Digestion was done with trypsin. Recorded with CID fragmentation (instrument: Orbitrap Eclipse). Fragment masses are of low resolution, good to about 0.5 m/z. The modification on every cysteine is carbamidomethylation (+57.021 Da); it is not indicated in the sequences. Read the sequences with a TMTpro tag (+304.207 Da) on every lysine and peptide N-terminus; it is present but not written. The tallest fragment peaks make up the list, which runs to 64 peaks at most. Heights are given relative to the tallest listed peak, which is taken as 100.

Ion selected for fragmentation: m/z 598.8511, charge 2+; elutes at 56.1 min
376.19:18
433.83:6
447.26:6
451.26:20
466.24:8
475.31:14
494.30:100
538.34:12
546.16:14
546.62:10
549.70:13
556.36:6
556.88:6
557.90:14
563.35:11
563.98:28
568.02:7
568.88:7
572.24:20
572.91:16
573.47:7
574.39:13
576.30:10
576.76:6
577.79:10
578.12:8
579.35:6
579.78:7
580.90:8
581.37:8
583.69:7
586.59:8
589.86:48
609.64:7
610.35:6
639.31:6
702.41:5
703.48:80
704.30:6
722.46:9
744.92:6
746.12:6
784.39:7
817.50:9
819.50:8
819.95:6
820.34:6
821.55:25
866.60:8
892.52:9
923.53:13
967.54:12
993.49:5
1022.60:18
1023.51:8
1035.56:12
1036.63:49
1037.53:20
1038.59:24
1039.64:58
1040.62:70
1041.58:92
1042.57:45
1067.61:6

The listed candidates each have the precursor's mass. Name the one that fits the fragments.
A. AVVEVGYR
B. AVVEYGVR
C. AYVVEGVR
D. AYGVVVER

Candidate B, AVVEYGVR.

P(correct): 98%
Ions assigned: b1 at 376.19, a2 at 447.26, b2 at 475.31, y4 at 494.30, b3-H2O at 556.36, b3 at 574.39, precursor-H2O 2+ at 589.86, b4 at 703.48, y6 at 722.46, y7 at 821.55, b5 at 866.60, b6 at 923.53, b7 at 1022.60, b7 M+1 at 1023.51